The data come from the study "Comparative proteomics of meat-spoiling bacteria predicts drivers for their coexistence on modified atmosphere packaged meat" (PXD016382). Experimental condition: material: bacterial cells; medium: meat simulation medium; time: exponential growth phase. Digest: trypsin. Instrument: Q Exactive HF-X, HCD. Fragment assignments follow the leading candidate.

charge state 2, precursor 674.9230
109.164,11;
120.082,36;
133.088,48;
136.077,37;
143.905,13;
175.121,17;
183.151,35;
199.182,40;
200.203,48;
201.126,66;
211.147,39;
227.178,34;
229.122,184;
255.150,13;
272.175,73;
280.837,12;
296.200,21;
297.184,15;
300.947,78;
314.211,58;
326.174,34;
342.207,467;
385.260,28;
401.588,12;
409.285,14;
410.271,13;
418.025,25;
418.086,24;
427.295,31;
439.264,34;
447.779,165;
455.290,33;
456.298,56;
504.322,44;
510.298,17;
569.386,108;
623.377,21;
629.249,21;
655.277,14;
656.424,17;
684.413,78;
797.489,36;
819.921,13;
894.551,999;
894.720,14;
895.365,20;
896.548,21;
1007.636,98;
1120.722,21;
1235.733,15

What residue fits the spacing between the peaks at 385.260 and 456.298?
Observed difference: 71.038. Matching residue: alanine (A). Residue mass: 71.037.

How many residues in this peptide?
12 residues in total.

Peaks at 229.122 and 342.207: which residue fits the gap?
The spacing of 113.085 matches leucine or isoleucine (L/I), whose residue mass is 113.084.

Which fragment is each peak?
* 175.12 = y1
* 183.15 = internal LP-CO
* 199.18 = internal IL-CO
* 201.13 = a2
* 211.15 = internal LP
* 227.18 = internal IL
* 229.12 = b2
* 255.15 = y2-NH3
* 272.18 = y2
* 314.21 = a3
* 326.17 = internal PLD
* 342.21 = b3
* 385.26 = y3
* 427.30 = a4
* 447.78 = y8^2+
* 455.29 = b4
* 456.30 = y4
* 504.32 = y9^2+
* 510.30 = internal PLDIA
* 569.39 = y5
* 684.41 = y6
* 894.55 = y8
* 1007.64 = y9
* 1120.72 = y10

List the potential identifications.
LDILPLDIALPR, probability 99%